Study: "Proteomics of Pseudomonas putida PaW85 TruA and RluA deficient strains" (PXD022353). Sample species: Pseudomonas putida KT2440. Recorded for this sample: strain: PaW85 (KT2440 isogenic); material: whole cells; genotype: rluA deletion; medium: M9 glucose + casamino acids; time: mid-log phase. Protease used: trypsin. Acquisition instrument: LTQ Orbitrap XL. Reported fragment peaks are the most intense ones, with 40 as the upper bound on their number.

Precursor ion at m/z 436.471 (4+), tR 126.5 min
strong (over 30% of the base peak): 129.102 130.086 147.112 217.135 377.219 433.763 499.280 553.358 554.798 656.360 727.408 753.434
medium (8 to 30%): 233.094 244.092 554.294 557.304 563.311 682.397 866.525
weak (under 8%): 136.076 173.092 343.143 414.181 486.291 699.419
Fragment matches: {"y1 +K": 147.11, "y4 +HLR": 553.36, "y5 +E": 682.40, "y6 +A": 753.43, "y6 2+": 377.22, "y7 +I": 866.53, "y7 2+": 433.76, "y8 2+ +M": 499.28, "y9 2+ +Q": 563.31, "y1-H2O": 129.10, "y1-NH3": 130.09, "y9-NH3 2+": 554.80, "b4-H2O": 343.14, "b5-H2O": 414.18, "internal TA": 173.09, "internal MT": 233.09, "internal DQ": 244.09}
Suggested sequence: AGMTAADQMIAEHLRK, probability 90%
Modified residues: none
Calculated mass: 1741.8604 Da
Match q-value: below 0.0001
From protein: GTPase Der (der, Q88PJ3)
Species: Pseudomonas putida
Neutral mass: 1741.855 Da
Order not fixed by the main ion series: A1-D7, H13-R15